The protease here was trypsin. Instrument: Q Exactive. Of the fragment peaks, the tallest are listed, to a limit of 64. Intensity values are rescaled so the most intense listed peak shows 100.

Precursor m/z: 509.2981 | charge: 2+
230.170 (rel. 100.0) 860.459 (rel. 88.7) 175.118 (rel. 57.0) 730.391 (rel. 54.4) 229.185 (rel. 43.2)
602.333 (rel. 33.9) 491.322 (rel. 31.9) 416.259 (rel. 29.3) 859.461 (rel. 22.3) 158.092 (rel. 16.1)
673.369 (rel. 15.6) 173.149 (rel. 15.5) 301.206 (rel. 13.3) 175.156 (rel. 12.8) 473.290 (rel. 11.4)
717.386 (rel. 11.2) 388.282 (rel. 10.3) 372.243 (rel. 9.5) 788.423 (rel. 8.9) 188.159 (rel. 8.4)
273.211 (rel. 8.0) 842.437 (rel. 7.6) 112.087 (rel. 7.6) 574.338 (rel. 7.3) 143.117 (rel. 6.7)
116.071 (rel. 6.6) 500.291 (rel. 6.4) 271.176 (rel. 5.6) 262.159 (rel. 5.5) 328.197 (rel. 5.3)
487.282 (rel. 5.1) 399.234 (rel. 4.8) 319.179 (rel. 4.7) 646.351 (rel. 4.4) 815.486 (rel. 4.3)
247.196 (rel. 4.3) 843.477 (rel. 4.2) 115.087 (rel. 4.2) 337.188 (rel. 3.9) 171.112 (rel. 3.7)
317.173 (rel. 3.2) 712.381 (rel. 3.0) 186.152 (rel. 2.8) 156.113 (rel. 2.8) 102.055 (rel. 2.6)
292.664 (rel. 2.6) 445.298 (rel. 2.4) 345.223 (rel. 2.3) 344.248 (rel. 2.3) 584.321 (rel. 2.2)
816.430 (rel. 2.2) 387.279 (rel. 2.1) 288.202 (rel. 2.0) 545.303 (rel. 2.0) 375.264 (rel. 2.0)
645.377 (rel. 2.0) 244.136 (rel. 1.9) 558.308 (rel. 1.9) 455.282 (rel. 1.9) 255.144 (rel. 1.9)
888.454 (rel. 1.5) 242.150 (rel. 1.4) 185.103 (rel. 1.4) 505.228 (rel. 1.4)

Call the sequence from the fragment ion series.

The precursor appears at m/z 509.2981 with charge 2+; its neutral mass is 1016.582 Da.

y-ion series, C-terminus onward, starting at 19.018 (water plus a proton):
y1 175.118: +156.100 = R
y2 288.202: +113.084 = L/I
y3 345.223: +57.021 = G
y4 416.259: +71.036 = A
y5 545.303: +129.044 = E
y6 646.351: +101.048 = T
y7 717.386: +71.035 = A
What is left from the last y ion to MH+: 300.20 = A with the terminal +229.16

b series, read from the N-terminus, beginning at a proton (1.007):
b1 301.206: +300.199 = A with the terminal +229.16
b2 372.243: +71.037 = A
b3 473.290: +101.047 = T
b4 602.333: +129.043 = E
b5 673.369: +71.036 = A
b6 730.391: +57.022 = G
b7 843.477: +113.086 = L/I
Spacing between the final b ion and MH+ minus water: 156.10 = R

Matched to [+229.1629]-AATEAGIR, 1016.582 Da calc. The ladders do not distinguish L from I.

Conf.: almost certain
Ions assigned:
m/z 102.055: immonium E
m/z 112.087: immonium R-17
m/z 143.117: GI-28 internal
m/z 158.092: y1-17
m/z 171.112: GI internal
m/z 175.118: y1
m/z 230.170: cleaved tag
m/z 242.150: AGI internal
m/z 271.176: y2-17
m/z 273.211: a1
m/z 288.202: y2
m/z 301.206: b1
m/z 328.197: y3-17
m/z 344.248: a2
m/z 345.223: y3
m/z 372.243: b2
m/z 399.234: y4-17
m/z 416.259: y4
m/z 445.298: a3
m/z 455.282: b3-18
m/z 473.290: b3
m/z 500.291: parent-18^2
m/z 545.303: y5
m/z 574.338: a4
m/z 584.321: b4-18
m/z 602.333: b4
m/z 645.377: a5
m/z 646.351: y6
m/z 673.369: b5
m/z 712.381: b6-18
m/z 717.386: y7
m/z 730.391: b6
m/z 843.477: b7